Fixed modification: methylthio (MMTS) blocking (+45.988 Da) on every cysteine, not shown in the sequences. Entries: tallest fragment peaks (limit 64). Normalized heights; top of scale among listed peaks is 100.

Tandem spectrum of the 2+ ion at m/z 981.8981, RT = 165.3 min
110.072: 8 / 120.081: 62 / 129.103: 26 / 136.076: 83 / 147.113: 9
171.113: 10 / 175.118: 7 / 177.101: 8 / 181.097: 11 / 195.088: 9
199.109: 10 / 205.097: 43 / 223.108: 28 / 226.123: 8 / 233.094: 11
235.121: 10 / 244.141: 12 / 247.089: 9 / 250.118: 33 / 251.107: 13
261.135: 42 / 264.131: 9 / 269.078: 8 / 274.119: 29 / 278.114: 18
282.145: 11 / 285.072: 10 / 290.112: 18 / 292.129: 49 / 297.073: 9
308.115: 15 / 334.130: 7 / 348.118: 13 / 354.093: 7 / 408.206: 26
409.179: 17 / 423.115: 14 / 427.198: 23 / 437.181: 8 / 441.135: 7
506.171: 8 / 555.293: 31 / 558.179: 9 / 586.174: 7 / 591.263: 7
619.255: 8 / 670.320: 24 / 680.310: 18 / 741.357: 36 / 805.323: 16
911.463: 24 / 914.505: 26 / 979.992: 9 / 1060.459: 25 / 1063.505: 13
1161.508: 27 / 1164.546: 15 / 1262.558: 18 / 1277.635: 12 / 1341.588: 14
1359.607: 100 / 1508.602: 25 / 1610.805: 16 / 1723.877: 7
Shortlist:
#1 FGSYCPTTCGIADFFNK 99%
Mods: only the fixed ones
Molecular formula: C87H123N19O25S4
Monoisotopic mass: 1961.7820 Da
Error: -0.2 ppm
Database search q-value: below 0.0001
Protein match: Fibrinogen gamma chain (O93568)
Location: 41-57
Taxon: Gallus gallus
Measured neutral mass: 1961.782 Da
Residues whose order the peaks leave open: F1-G2, G10-I11, F14-N16
Marked peaks: y12 = 1359.607, Y immonium = 136.076, F immonium = 120.081, b3 = 292.129, b2 = 205.097, y6 = 741.357, y4 = 555.293, b3-H2O = 274.119, y10 = 1161.508, y1-H2O = 129.103, y9 = 1060.459, y13 = 1508.602, y5 = 670.320, y8 = 911.463, y11 = 1262.558, y12++ = 680.310, y12-H2O = 1341.588, internal PT-H2O = 181.097, internal GI = 171.113, internal PT = 199.109, y1 = 147.113, internal PTTCGI = 619.255, b4-H2O = 437.181, a2 = 177.101, internal PTTCG = 506.171, b5-H2O = 586.174
Probably co-isolated: NYEFMWNPHLGYILTCPSNLGTGLR (3+, m/z 981.46): y1 = 175.118, b2 = 278.114, y9 = 914.505, y10 = 1063.505, y11 = 1164.546, y12 = 1277.635, y15 = 1610.805, y16 = 1723.877

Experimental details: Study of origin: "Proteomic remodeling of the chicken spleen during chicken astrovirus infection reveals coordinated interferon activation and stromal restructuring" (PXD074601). Organism of origin: Gallus gallus. Experimental condition: strain: specific-pathogen-free White Leghorn; material: spleen; time: 4 days post-infection. Cleaved with trypsin. Mass spectrometer used: Q Exactive.